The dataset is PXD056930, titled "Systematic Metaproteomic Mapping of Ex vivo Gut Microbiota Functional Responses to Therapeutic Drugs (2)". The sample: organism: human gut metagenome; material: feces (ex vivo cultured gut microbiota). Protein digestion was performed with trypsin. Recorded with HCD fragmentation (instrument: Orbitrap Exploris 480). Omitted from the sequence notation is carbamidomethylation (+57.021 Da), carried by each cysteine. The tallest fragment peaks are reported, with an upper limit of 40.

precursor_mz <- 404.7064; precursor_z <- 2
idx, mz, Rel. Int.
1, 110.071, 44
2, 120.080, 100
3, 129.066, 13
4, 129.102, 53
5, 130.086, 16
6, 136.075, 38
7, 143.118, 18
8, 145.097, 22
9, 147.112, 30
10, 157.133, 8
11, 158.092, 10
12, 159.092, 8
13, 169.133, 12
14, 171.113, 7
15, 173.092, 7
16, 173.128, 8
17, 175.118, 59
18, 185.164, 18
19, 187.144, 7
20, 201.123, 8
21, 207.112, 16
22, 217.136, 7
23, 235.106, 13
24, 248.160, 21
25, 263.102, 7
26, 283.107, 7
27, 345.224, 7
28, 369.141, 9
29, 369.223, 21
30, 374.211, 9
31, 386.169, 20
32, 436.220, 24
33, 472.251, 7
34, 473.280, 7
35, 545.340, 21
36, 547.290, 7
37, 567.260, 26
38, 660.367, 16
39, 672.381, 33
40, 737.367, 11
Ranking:
#1 AGLMGMTK	0.99
Elemental formula: C33H61N9O10S2
Cleavages seen: 6 of 7
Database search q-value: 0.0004
Measured neutral mass: 807.398 Da
Stretches of unproven order: G5-M6
Interpreted peaks: b2 = 129.066; y1-H2O = 129.102; y1-NH3 = 130.086; y1 = 147.112; y2 = 248.160; y4 = 436.220; y5 = 567.260; y7 = 737.367